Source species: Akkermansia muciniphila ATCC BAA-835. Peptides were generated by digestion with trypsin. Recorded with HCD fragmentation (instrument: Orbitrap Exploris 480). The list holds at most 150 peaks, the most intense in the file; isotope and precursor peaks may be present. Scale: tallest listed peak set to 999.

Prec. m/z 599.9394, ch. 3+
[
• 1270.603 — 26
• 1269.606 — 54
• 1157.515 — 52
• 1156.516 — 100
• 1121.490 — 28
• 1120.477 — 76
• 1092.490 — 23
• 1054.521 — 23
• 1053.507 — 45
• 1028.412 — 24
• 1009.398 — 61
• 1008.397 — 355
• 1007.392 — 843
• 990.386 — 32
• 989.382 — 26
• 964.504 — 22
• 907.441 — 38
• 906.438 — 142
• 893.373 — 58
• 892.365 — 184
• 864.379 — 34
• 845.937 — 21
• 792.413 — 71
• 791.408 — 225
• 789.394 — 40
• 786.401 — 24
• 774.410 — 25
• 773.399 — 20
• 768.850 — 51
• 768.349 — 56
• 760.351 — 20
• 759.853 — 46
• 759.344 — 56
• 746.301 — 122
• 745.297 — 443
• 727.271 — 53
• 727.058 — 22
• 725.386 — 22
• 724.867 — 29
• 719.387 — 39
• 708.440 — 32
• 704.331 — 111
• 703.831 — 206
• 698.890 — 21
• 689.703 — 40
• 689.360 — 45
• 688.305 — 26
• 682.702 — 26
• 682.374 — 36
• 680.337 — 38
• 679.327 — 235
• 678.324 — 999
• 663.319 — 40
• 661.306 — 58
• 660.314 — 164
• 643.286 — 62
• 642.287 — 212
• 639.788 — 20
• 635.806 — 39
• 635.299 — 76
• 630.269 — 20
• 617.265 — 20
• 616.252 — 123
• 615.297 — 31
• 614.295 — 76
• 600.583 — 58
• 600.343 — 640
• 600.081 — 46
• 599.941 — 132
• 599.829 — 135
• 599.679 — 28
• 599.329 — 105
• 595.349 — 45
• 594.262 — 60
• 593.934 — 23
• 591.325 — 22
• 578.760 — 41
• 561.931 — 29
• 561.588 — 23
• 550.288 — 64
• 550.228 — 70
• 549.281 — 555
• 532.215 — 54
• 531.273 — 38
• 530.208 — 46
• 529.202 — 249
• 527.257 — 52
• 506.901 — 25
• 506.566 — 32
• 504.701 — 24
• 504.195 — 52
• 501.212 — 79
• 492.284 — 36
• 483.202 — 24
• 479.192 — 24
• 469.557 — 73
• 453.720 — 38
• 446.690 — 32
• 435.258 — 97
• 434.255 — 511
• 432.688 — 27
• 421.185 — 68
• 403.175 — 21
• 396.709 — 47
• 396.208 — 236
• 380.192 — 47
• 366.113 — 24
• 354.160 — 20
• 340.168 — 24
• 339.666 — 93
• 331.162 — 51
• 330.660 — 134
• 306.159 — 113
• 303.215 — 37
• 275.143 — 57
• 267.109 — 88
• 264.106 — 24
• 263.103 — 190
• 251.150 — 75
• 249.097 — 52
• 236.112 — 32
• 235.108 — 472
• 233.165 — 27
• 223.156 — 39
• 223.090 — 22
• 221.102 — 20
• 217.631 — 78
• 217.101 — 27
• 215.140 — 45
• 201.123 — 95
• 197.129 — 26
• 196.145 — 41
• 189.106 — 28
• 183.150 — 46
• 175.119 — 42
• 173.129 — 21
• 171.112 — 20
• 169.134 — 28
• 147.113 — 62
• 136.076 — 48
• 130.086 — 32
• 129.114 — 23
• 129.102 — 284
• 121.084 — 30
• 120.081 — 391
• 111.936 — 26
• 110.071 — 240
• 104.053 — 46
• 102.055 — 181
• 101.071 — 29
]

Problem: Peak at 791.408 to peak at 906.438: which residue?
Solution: The gap comes to 115.030. The residue that fits is aspartate (D), residue mass 115.027.

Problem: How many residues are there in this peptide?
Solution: It has 14 residues.

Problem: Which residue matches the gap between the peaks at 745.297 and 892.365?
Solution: Gap: 147.068 | Match: phenylalanine (F) | Residue mass: 147.068

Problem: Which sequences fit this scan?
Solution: DFEHLCFDIEDMRK
Confidence: 0.99

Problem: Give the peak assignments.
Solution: 102.06 = imm(E) | 104.05 = imm(M) | 110.07 = imm(H) | 120.08 = imm(F) | 121.08 = imm(F) 13C | 129.10 = y1-H2O | 129.11 = imm(R) | 130.09 = y1-NH3 | 147.11 = y1 | 189.11 = internal LC-CO | 217.10 = internal LC | 217.63 = y3++ | 223.16 = internal HL-CO | 235.11 = a2 | 236.11 = a2 13C | 249.10 = internal EH-H2O | 251.15 = internal HL | 263.10 = b2 | 264.11 = b2 13C | 267.11 = internal EH | 275.14 = y4++ | 303.22 = y2 | 330.66 = y5-H2O++ | 331.16 = y5-H2O++ 13C | 339.67 = y5++ | 340.17 = y5++ 13C | 354.16 = internal HLC | 366.11 = internal CFD | 380.19 = internal EHL | 396.21 = y6++ | 396.71 = y6++ 13C | 403.18 = internal DMR | 434.26 = y3 | 435.26 = y3 13C | 446.69 = b7++ | 453.72 = y7++ | 469.56 = y11+++ | 479.19 = internal LCFD | 483.20 = internal EHLC | 501.21 = a4 | 504.20 = b8++ | 504.70 = b8++ 13C | 527.26 = y8++ | 529.20 = b4 | 530.21 = b4 13C | 531.27 = y4-H2O | 532.22 = internal EDMR | 549.28 = y4 | 550.29 = y4 13C | 578.76 = y9++ | 593.93 = precursor-H2O+++ | 594.26 = precursor-NH3+++ | 614.30 = a5 | 615.30 = a5 13C | 616.25 = b10-H2O++ | 635.30 = y10++ | 635.81 = y10++ 13C | 642.29 = b5 | 643.29 = b5 13C | 660.31 = y5-H2O | 678.32 = y5 | 679.33 = y5 13C | 703.83 = y11++ | 704.33 = y11++ 13C | 745.30 = b6 | 746.30 = b6 13C | 759.34 = y12-H2O++ | 768.35 = y12++ | 768.85 = y12++ 13C | 773.40 = y6-H2O | 791.41 = y6 | 792.41 = y6 13C | 892.37 = b7 | 893.37 = b7 13C | 906.44 = y7 | 907.44 = y7 13C | 989.38 = b8-H2O | 1007.39 = b8 | 1008.40 = b8 13C | 1009.40 = b8 13C2 | 1053.51 = y8 | 1120.48 = b9 | 1121.49 = b9 13C | 1156.52 = y9 | 1157.52 = y9 13C | 1269.61 = y10 | 1270.60 = y10 13C